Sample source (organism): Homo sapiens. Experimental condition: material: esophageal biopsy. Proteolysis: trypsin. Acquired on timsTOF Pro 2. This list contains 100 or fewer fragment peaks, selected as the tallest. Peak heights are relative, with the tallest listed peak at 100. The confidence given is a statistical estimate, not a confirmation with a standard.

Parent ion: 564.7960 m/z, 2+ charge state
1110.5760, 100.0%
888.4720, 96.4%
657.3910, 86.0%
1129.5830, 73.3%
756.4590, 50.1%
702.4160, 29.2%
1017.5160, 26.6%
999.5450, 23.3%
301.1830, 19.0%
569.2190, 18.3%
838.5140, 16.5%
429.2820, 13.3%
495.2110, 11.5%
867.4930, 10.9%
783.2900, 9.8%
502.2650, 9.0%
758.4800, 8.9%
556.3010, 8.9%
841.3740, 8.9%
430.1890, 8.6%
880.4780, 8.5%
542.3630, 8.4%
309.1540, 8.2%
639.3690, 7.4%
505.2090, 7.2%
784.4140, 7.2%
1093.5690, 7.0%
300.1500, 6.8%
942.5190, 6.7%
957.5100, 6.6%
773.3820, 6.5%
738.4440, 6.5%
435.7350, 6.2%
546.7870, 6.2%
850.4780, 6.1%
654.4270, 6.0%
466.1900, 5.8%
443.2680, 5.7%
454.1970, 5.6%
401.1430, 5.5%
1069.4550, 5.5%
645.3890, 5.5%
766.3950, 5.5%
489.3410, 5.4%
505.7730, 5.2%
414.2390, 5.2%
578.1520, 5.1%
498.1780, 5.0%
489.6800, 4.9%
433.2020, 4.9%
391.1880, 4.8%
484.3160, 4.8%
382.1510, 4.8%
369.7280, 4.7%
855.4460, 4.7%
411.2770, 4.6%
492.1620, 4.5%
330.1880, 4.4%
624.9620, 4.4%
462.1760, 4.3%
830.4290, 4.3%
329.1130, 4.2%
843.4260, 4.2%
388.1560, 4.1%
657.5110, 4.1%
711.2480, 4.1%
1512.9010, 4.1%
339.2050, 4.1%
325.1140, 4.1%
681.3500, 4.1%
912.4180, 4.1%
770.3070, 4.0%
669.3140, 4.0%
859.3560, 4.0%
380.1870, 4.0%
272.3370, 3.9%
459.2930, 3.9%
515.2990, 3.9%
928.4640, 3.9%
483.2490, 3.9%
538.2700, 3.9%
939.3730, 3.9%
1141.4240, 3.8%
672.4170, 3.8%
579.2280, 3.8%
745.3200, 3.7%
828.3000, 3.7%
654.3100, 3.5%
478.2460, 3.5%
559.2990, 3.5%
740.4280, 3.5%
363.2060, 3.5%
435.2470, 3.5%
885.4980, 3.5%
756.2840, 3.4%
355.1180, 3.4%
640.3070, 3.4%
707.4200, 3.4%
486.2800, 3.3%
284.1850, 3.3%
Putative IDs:
* EGGEVDLKGPK 99%
Formula: C48H81N13O18; Monoisotopic mass: 1127.5823 Da; Mass error: -4.3 ppm; Matched intensity: 26%; Cleavages seen: 8 of 10; Protein: Neuroblast differentiation-associated protein AHNAK (AHNAK, Q09666); Specificity: one end was not made by the enzyme
Labelled peaks:
301.18,y3
429.28,y4
542.36,y5
657.39,y6
756.46,y7
885.50,y8
942.52,y9
999.55,y10
738.44,y7-H2O
369.73,y7-H2O++
867.49,y8-H2O
355.12,b4-H2O
454.20,b5-H2O
569.22,b6-H2O